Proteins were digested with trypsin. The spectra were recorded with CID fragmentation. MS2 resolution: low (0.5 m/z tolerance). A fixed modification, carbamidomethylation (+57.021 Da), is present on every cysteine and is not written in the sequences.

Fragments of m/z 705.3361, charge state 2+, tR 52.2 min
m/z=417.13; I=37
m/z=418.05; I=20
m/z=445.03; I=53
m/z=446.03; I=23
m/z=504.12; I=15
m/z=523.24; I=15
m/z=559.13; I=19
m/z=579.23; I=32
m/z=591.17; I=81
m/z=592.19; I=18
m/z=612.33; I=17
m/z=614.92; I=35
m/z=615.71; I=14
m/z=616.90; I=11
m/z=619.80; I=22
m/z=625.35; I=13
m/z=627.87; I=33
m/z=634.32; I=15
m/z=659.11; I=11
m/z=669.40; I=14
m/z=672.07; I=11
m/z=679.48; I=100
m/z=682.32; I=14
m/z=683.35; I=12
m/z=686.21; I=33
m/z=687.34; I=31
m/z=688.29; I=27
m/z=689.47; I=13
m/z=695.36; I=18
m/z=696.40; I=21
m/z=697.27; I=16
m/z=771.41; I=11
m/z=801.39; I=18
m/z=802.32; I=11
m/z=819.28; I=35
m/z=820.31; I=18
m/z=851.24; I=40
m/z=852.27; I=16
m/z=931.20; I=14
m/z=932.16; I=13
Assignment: AASESLFISNHAY - 0.99
Modified residues: none; Theoretical neutral mass: 1408.6623 Da; Mass error: -3.3 ppm; Explained intensity: 38%; Backbone bonds with an ion: 7 of 12; Specificity: one end was not made by the enzyme
Annotation:
m/z=417.13; I=37; id=unknown
m/z=418.05; I=20; id=unknown
m/z=445.03; I=53; id=unknown
m/z=446.03; I=23; id=b5
m/z=504.12; I=15; id=y4
m/z=523.24; I=15; id=unknown
m/z=559.13; I=19; id=b6
m/z=579.23; I=32; id=b11²⁺
m/z=591.17; I=81; id=y5
m/z=592.19; I=18; id=y5 isotope
m/z=612.33; I=17; id=unknown
m/z=614.92; I=35; id=b12²⁺
m/z=615.71; I=14; id=unknown
m/z=616.90; I=11; id=unknown
m/z=619.80; I=22; id=unknown
m/z=625.35; I=13; id=unknown
m/z=627.87; I=33; id=unknown
m/z=634.32; I=15; id=y11²⁺
m/z=659.11; I=11; id=unknown
m/z=669.40; I=14; id=unknown
m/z=672.07; I=11; id=unknown
m/z=679.48; I=100; id=unknown
m/z=682.32; I=14; id=unknown
m/z=683.35; I=12; id=unknown
m/z=686.21; I=33; id=unknown
m/z=687.34; I=31; id=unknown
m/z=688.29; I=27; id=unknown
m/z=689.47; I=13; id=unknown
m/z=695.36; I=18; id=unknown
m/z=696.40; I=21; id=p-H2O²⁺
m/z=697.27; I=16; id=unknown
m/z=771.41; I=11; id=unknown
m/z=801.39; I=18; id=unknown
m/z=802.32; I=11; id=unknown
m/z=819.28; I=35; id=b8
m/z=820.31; I=18; id=b8 isotope
m/z=851.24; I=40; id=y7
m/z=852.27; I=16; id=y7 isotope
m/z=931.20; I=14; id=unknown
m/z=932.16; I=13; id=unknown